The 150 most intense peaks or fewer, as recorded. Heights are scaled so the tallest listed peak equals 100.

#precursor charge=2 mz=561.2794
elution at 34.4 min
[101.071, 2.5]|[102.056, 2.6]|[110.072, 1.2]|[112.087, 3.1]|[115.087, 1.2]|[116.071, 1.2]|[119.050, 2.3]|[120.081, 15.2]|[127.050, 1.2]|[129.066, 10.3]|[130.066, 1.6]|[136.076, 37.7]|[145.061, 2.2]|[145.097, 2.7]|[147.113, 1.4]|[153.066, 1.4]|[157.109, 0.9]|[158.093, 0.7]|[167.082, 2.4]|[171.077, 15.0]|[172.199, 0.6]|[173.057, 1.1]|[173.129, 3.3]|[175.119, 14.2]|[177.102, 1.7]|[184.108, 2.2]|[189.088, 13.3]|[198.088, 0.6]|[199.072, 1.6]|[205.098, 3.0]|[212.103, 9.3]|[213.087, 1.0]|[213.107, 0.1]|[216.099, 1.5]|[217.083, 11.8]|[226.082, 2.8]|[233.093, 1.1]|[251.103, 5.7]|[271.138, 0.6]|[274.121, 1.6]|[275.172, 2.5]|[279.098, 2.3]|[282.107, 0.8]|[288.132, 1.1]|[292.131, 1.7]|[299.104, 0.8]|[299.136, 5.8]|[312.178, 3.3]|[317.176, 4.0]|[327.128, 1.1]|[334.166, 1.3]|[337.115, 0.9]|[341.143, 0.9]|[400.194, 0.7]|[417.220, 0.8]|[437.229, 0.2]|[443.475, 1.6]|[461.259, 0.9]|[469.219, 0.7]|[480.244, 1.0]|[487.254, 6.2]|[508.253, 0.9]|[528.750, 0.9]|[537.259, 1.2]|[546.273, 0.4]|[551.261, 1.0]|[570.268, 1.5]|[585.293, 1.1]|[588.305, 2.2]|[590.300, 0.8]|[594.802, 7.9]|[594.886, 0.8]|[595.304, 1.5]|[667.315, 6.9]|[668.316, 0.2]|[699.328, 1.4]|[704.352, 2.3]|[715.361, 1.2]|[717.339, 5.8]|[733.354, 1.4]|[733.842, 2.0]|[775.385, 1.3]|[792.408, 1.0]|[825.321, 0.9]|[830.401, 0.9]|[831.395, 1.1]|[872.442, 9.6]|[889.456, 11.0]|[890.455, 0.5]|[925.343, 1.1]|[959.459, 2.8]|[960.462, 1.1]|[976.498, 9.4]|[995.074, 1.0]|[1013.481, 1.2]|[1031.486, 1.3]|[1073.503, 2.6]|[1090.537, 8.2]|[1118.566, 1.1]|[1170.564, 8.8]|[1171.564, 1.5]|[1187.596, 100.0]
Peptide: FGSIETPDGAK, probability 90%
Modifications: none
Elemental formula: C49H76N12O18
Mass error: +3.7 ppm
Explained intensity: 11%
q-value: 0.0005
Source protein: Oligopeptidase F (HMPREF9195_00828, A0AA87NN43)
Protein positions: 193-203
Precursor neutral mass: 1120.544 Da
Order taken from the database: F1-G2, P7-D8, G9-A10
Explained peaks: 147.113 y1 +K, 275.172 y3 +GA, 487.254 y5 +PD, 588.305 y6 +T, 717.339 y7 +E, 205.098 b2 +FG, 292.131 b3 +S, 699.328 y7-H2O, 274.121 b3-H2O, 177.102 a2, 102.056 imm(E), 120.081 imm(F)
Probable co-eluting peptide: TDYDPNSPANEFRR, charge 3, m/z 561.26; its peaks: 175.119 y1, 217.083 b2, 792.408 y6, 976.498 y8, 1090.537 y9, 1187.596 y10

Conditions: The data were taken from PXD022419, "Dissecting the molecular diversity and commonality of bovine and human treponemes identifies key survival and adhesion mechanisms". Conditions of this sample: material: cell pellet. Peptides were generated by digestion with trypsin. The mass spectrometer used for acquisition was Q Exactive.